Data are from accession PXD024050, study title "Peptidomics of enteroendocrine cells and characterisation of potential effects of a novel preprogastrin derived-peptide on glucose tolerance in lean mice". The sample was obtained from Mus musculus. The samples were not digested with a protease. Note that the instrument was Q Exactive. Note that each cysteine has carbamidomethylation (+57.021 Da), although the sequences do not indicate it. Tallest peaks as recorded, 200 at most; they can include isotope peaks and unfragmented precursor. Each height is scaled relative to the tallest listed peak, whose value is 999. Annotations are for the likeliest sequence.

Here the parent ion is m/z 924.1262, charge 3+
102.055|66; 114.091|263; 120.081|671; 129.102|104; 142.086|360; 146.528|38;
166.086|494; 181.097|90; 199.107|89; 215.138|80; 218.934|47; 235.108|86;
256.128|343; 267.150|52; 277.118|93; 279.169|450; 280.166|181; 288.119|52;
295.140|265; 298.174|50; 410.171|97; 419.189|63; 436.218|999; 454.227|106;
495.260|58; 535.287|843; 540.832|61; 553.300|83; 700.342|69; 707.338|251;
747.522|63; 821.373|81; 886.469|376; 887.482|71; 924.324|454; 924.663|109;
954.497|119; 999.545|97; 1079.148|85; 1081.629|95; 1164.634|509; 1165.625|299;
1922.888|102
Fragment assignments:
- 436.218: b4-H2O
- 535.287: b5-H2O
- 120.081: immonium F
- 1164.634: y10
- 166.086: y1
- 279.169: y2
- 142.086: b1
- 256.128: b2
- 295.140: FF internal
- 114.091: a1
- 707.338: PTVFFD internal
- 280.166: PTV-H2O internal
- 954.497: y8
- 454.227: b4
- 410.171: FFD internal
- 277.118: FE internal
- 181.097: PT-H2O internal
- 199.107: PT internal
- 235.108: SF internal
- 553.300: b5
- 215.138: IT internal
- 102.055: immonium E
- 495.260: TVFF internal
- 288.119: TAD internal
- 267.150: FF-CO internal
- 298.174: PTV internal
Candidates, best first:
- (+42.01)-VNPTVFFDITADDEPLGRVSFELF: 90%
Calculated monoisotopic mass: 2769.3538 Da
Bond coverage: 8 of 23
Species: Mus musculus
Neutral mass: 2769.357 Da
Order taken from the database: P3-T4, F6-E14, P15-L16, G17-E22